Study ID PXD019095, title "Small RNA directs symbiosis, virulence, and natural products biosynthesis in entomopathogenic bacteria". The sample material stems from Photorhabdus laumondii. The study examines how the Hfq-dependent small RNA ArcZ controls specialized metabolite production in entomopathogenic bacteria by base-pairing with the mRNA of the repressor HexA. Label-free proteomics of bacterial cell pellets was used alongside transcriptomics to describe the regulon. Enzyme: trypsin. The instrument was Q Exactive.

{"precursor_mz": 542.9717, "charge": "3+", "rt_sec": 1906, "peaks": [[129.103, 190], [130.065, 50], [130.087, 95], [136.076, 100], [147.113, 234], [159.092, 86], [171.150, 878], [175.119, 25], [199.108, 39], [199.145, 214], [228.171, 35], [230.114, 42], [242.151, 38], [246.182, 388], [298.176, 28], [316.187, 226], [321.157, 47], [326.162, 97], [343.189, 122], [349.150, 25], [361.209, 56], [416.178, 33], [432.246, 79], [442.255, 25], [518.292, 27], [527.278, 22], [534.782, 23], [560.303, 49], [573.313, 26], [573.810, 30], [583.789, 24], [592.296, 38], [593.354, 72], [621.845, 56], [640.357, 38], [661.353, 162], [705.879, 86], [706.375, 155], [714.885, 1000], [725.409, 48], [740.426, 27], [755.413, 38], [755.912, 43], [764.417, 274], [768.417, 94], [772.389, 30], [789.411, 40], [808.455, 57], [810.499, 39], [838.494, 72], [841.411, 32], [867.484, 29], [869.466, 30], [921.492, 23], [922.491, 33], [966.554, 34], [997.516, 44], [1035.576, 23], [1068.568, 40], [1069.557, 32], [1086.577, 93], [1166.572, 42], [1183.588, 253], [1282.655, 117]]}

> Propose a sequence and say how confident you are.
1. VVWRPSLQTQADVK	99%

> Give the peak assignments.
129.103 -> y1-H2O; 130.087 -> y1-NH3; 147.113 -> y1; 159.092 -> immonium W; 171.150 -> a2; 199.145 -> b2; 228.171 -> y2-H2O; 230.114 -> internal-QT; 242.151 -> internal-LQ; 246.182 -> y2; 298.176 -> internal-PSL; 343.189 -> internal-WR; 361.209 -> y3; 416.178 -> internal-TQAD; 432.246 -> y4; 442.255 -> internal-VWR; 527.278 -> internal-WRPS; 560.303 -> y5; 621.845 -> y11^2; 661.353 -> y6; 705.879 -> y12-H2O^2; 706.375 -> y12-NH3^2; 714.885 -> y12^2; 725.409 -> b6; 755.413 -> y13-H2O^2; 755.912 -> y13-NH3^2; 764.417 -> y13^2; 772.389 -> y7-NH3; 789.411 -> y7; 810.499 -> a7; 838.494 -> b7; 966.554 -> b8; 1068.568 -> y10-H2O; 1069.557 -> y10-NH3; 1086.577 -> y10

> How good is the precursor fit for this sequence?
Referenced to the computed m/z of 542.9703, the error is +2.7 ppm.

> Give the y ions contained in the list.
y1, y2, y3, y4, y5, y6, y7, y10, y11, y12 and y13.